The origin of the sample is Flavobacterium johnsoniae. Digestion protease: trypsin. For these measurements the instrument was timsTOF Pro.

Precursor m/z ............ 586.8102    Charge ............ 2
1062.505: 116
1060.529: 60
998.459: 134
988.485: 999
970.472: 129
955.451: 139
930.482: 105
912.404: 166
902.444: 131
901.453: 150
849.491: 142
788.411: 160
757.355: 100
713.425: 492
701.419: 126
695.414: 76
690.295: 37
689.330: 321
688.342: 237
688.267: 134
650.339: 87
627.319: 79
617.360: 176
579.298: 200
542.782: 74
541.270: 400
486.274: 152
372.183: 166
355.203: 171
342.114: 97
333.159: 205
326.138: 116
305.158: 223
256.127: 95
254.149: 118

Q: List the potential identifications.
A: AISNVFGEHAK [almost certain, 99%]

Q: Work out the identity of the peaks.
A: 254.149 b(3)-H2O | 355.203 y(3) | 541.270 y(5) | 542.782 y(10)-NH3++ | 688.342 y(6) | 901.453 y(8) | 955.451 b(9) | 970.472 y(9)-H2O | 988.485 y(9)